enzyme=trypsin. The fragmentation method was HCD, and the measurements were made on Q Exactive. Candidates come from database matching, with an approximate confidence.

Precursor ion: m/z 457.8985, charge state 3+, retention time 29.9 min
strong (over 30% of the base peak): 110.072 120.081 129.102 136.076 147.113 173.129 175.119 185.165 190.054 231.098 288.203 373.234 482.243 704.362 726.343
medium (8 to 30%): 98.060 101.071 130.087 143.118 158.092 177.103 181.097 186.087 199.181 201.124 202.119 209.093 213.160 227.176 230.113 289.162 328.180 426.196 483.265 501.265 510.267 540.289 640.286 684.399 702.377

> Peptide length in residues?
The peptide has 12 residues.

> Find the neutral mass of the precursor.
1370.674 Da, obtained as 3 × (m/z − 1.00728).

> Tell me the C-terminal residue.
R = arginine.

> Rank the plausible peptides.
(-17.03)-QPSIASQHHDIR (99%)

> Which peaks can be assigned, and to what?
- y2, 288.203
- y1, 175.119
- H immonium, 110.072
- y8^2, 482.243
- b2, 209.093
- a2, 181.097
- Q immonium, 101.071
- y3^2, 202.119
- y1-17, 158.092
- y4, 540.289

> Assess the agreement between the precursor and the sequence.
From the calculated m/z, 457.8970, an error of +3.3 ppm follows.

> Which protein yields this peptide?
ATPase, Ca++ transporting, plasma membrane 1 (Atp2b1, A0A1W2P772), residues 205 to 216.

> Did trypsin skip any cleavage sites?
Zero.